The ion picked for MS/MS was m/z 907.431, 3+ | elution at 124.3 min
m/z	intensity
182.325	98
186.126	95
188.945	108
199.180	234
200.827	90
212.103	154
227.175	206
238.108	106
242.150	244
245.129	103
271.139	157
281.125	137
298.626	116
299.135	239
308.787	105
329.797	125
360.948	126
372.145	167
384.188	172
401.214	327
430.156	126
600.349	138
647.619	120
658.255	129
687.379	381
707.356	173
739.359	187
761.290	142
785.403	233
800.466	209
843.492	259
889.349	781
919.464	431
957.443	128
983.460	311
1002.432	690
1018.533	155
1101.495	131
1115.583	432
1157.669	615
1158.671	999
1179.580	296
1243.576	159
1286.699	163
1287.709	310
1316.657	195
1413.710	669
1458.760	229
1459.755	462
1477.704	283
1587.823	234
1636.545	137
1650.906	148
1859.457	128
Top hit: HYDPTM(ox)AGIVAAPGGSPVGSFQM(ox)IER (0.90)
Modified residues: oxidation on M6 and oxidation on M23; Protein match: NADH dehydrogenase I, subunit 4 (ndhD, Q8KEB4); Protein's organism: Chlorobaculum tepidum; Precursor neutral mass: 2719.271 Da
Ion assignments:
212.103: internal PGG
242.150: internal AGI
298.626: b5-H2O 2+
299.135: internal PGGS
372.145: b6-H2O 2+
707.356: y14-CH4SO 2+
739.359: y14 2+
761.290: b6
889.349: b8
919.464: y8-CH4SO
983.460: y8
1002.432: b9
1018.533: y9-CH4SO
1101.495: b10
1115.583: y10-CH4SO
1179.580: y10
1243.576: b12
1316.657: y13-CH4SO
1413.710: y14-CH4SO
1477.704: y14

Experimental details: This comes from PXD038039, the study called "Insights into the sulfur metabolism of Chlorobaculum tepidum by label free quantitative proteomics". The sample comes from Chlorobaculum tepidum TLS. Sample details: material: whole cell lysate; time: 20 hours post incubation. Digest: trypsin. Fragmentation was carried out by HCD.